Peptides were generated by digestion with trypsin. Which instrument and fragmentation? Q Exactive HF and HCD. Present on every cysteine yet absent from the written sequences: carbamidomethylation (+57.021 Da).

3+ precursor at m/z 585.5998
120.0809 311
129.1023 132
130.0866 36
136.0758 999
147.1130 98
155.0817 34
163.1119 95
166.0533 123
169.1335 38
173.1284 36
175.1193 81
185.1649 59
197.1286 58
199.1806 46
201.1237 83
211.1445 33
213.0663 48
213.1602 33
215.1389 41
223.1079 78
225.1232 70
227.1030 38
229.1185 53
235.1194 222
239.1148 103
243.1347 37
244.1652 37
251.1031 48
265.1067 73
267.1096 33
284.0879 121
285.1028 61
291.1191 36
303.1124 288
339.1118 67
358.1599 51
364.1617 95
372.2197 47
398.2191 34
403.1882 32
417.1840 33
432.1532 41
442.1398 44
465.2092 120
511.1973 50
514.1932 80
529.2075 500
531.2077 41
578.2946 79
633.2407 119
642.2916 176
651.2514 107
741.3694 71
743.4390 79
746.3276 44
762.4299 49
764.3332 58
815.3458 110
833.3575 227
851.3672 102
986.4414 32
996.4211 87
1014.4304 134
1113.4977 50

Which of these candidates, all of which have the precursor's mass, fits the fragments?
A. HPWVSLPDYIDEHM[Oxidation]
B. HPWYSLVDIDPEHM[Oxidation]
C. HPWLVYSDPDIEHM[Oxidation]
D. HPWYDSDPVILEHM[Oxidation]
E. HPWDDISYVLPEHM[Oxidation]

Answer: E (HPWDDISYVLPEHM[Oxidation]).

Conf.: 99%
Peak identities: [(166.0533, "y1+"), (303.1124, "y2+"), (432.1532, "y3+"), (529.2075, "y4+"), (265.1067, "y4++"), (642.2916, "y5+"), (235.1194, "b2+"), (651.2514, "b5+"), (764.3332, "b6+"), (851.3672, "b7+"), (1014.4304, "b8+"), (1113.4977, "b9+"), (239.1148, "y2-CH4SO+"), (285.1028, "y2-H2O+"), (465.2092, "y4-CH4SO+"), (511.1973, "y4-H2O+"), (578.2946, "y5-CH4SO+"), (403.1882, "b3-H2O+"), (633.2407, "b5-H2O+"), (746.3276, "b6-H2O+"), (833.3575, "b7-H2O+"), (417.1840, "b7-H2O++"), (996.4211, "b8-H2O+"), (986.4414, "a8+"), (173.1284, "internal-IS-CO"), (185.1649, "internal-VL-CO"), (201.1237, "internal-IS"), (211.1445, "internal-LP"), (213.1602, "internal-VL"), (223.1079, "internal-SY-CO"), (227.1030, "internal-PE"), (229.1185, "internal-DI"), (251.1031, "internal-SY"), (267.1096, "internal-EH"), (364.1617, "internal-PEH"), (514.1932, "internal-PWDD"), (136.0758, "imm. Y")]